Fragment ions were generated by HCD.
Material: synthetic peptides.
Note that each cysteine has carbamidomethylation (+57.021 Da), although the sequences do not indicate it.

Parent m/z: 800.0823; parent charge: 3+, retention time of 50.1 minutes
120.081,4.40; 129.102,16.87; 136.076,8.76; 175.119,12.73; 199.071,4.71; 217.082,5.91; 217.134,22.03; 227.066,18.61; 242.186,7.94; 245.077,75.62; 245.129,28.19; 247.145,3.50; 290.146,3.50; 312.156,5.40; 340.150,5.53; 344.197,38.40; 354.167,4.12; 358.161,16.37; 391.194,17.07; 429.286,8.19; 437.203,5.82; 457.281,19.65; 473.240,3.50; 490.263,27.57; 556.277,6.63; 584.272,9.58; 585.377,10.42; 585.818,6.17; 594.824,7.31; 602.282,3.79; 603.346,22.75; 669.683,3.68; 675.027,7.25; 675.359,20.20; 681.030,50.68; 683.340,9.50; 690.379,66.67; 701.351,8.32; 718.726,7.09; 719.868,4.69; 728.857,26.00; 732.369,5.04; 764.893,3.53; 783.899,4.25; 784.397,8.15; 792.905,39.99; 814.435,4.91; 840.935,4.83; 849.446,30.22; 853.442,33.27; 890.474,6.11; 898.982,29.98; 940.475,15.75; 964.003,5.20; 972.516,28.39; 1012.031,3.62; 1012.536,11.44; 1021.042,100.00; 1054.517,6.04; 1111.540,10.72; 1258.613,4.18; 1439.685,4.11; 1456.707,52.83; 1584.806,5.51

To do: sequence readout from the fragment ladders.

Neutral precursor mass: 2397.225 Da, from m/z 800.0823 at charge 3+.

For the y series, read from the C-terminus and start from water plus a proton (19.018):
y1 175.119: +156.101 = R
y2 290.146: +115.027 = D
y3 391.194: +101.048 = T
y4 490.263: +99.069 = V
y5 603.346: +113.083 = L/I
y6 690.379: +87.033 = S
y7 853.442: +163.063 = Y
y8 940.475: +87.033 = S
y9 1054.517: +114.042 = N
y10 1111.540: +57.023 = G
y11 1258.613: +147.073 = F
y13 1456.707: +198.094 = a gap that fits P + T (order open)
y14 1584.806: +128.099 = K
Subtracting the last y ion from MH+: 813.43 = a gap, not read here

The b ladder begins at 1.007 (a proton) and is read from the N-terminus:
b2 245.077: +244.070 = a gap that fits D + E, or M(+15.99) + P (order open)
b3 358.161: +113.084 = L/I
b5 602.282: +244.121 = a gap that fits F + P, or L/I + M (order open)
b6 701.351: +99.069 = V
b7 814.435: +113.084 = L/I

Sequence with mass gaps: [244.070]L[244.121]VLK[198.094]FGNSYSLVTDR. L is written for L/I.

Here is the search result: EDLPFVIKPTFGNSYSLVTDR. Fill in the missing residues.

244.070 Da is ED, whose residues add up to 244.070.
244.121 Da is PF, whose residues add up to 244.121.
198.094 Da is PT, whose residues add up to 198.100.
Its calculated mass is 2397.222 Da, and the precursor gives 2397.225.

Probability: 99%
Peaks accounted for: 120.081: imm. F; 136.076: imm. Y; 175.119: y1; 217.082: a2; 217.134: internal PF-CO; 227.066: b2-H2O; 242.186: internal IK; 245.077: b2; 245.129: internal PF; 247.145: internal FV; 290.146: y2; 340.150: b3-H2O; 344.197: internal PFV; 358.161: b3; 391.194: y3; 437.203: b4-H2O; 457.281: internal LPFV; 473.240: y4-NH3; 490.263: y4; 556.277: y10++; 584.272: b5-H2O; 585.377: internal PFVIK; 602.282: b5; 603.346: y5; 681.030: y18+++; 683.340: b6-H2O; 690.379: y6; 701.351: b6; 718.726: y19+++; 728.857: y13++; 764.893: b14-NH3++; 783.899: y14-H2O++; 784.397: y14-NH3++; 792.905: y14++; 814.435: b7; 840.935: y15-NH3++; 849.446: y15++; 853.442: y7; 890.474: y16-NH3++; 898.982: y16++; 940.475: y8; 964.003: y17-NH3++; 972.516: y17++; 1012.031: y18-H2O++; 1012.536: y18-NH3++; 1021.042: y18++; 1054.517: y9; 1111.540: y10; 1258.613: y11; 1439.685: y13-NH3; 1456.707: y13; 1584.806: y14